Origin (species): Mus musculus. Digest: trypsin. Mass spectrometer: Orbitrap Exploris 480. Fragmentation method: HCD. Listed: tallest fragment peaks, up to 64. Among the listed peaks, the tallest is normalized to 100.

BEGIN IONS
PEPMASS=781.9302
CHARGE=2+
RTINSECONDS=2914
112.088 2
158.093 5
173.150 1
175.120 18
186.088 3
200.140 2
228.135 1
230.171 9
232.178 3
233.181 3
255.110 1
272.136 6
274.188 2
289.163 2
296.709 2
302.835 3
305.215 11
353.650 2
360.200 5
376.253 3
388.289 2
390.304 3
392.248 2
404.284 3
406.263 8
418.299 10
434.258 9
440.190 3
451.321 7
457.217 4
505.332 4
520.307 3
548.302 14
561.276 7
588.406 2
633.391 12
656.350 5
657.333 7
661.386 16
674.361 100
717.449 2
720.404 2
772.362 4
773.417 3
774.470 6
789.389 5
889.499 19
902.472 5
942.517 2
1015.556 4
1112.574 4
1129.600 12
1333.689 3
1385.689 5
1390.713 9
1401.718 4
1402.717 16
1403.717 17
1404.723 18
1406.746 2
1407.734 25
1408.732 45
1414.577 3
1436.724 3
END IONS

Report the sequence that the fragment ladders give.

Given a precursor m/z of 781.9302 and a charge of 2+, the neutral mass equals 1561.846 Da.

y ions, from the C-terminus, starting at water plus a proton (19.018):
y1 175.120: +156.102 = R
y2 289.163: +114.043 = N
y3 360.200: +71.037 = A
y5 561.276: +201.076 = a gap that may be N + S (this step gives no order)
y6 674.361: +113.085 = L/I
y7 789.389: +115.028 = D
y8 902.472: +113.083 = L/I
y9 1015.556: +113.084 = L/I
y10 1129.600: +114.044 = N
Delta (MH+ - last y): 433.25 = E with the terminal +304.21

In the b series, reading runs from the N-terminus and begins at a proton (1.007):
b1 434.258: +433.251 = E with the terminal +304.21
b2 548.302: +114.044 = N
b3 661.386: +113.084 = L/I
b4 774.470: +113.084 = L/I
b5 889.499: +115.029 = D

Together the steps give [TMTpro]-ENLLDL<gap 201.076>ANR, with each open stretch written as its mass. Any L could be I.

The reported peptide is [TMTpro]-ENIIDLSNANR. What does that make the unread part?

Gap 201.076 -> SN (201.075)
Whole peptide: calculated 1561.838 Da, measured 1561.846.

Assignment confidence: very strong
Peak assignments: 175.120 is y_1; 289.163 is y_2; 360.200 is y_3; 561.276 is y_5; 674.361 is y_6; 789.389 is y_7; 902.472 is y_8; 1015.556 is y_9; 1129.600 is y_10; 434.258 is b_1; 548.302 is b_2; 661.386 is b_3; 774.470 is b_4; 889.499 is b_5; 158.093 is y_1-NH3; 272.136 is y_2-NH3; 457.217 is y_4-NH3; 656.350 is y_6-H2O; 657.333 is y_6-NH3; 772.362 is y_7-NH3; 1112.574 is y_10-NH3; 406.263 is a_1; 520.307 is a_2; 633.391 is a_3; 773.417 is parent-NH3 2+; 186.088 is int NA; 200.140 is int NI-CO; 228.135 is int NI; 112.088 is imm R-NH3; 305.215 is intact tag